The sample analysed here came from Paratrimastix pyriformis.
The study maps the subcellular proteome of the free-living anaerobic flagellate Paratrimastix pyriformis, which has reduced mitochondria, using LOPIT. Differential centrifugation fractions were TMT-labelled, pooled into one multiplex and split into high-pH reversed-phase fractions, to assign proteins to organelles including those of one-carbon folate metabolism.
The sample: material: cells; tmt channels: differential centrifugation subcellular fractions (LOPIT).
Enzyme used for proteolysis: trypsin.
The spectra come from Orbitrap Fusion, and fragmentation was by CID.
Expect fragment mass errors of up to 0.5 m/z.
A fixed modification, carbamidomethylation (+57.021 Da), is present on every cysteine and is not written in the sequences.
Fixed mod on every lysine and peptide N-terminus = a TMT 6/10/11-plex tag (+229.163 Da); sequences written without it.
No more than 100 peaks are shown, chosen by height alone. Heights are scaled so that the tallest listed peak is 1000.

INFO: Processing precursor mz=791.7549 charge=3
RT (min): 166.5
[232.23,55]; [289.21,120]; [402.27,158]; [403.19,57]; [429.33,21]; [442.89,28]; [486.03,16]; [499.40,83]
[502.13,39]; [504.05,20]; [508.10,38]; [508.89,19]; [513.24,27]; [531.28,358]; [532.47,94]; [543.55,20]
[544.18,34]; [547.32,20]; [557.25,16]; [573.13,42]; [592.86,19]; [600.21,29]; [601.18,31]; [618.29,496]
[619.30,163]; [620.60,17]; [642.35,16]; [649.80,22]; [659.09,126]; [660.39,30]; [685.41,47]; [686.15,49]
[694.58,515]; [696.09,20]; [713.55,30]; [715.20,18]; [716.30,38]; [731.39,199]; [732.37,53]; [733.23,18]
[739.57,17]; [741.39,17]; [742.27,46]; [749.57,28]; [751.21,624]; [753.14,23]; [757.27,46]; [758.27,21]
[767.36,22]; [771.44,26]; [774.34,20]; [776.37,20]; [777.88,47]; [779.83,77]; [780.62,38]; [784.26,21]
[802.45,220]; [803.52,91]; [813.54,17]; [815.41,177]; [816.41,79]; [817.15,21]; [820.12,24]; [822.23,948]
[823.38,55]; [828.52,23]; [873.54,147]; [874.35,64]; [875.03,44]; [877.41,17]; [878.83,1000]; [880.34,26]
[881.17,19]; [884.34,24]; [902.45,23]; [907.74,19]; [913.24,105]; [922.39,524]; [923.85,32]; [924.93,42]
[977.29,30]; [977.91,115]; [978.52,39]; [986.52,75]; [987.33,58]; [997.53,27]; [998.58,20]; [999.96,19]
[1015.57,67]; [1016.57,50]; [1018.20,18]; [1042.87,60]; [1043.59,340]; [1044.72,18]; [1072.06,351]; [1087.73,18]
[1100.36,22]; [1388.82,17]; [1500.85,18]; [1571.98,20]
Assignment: AQTEGVSIADDALAALSELGGR - 0.99
Chemical formula: C97[13C]4H170N27[15N]O37 | Theoretical neutral mass: 2372.2386 Da | Matched intensity: 76% | Cleavages seen: 15 of 21 | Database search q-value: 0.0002
Fragment ions: 232.23 -> y2, 289.21 -> y3, 402.27 -> y4, 403.19 -> y4 iso1, 429.33 -> b2, 531.28 -> y5, 532.47 -> y5 iso1, 600.21 -> y6-H2O, 618.29 -> y6, 619.30 -> y6 iso1, 649.80 -> b11-H2O++, 659.09 -> b11++, 685.41 -> b12-H2O++, 694.58 -> b12++, 716.30 -> b5, 731.39 -> y7, 732.37 -> y7 iso1, 751.21 -> b13++, 779.83 -> y16++, 802.45 -> y8, 803.52 -> y8 iso1, 815.41 -> b6, 816.41 -> b6 iso1, 822.23 -> b15++, 873.54 -> y9, 874.35 -> y9 iso1, 878.83 -> b16++, 902.45 -> b7, 922.39 -> y19++ or b17++, 977.91 -> b18-H2O++ or b18-NH3++, 997.53 -> b8-H2O, 998.58 -> b8-H2O iso1, 1015.57 -> b8, 1016.57 -> b8 iso1, 1072.06 -> b20++, 1500.85 -> b13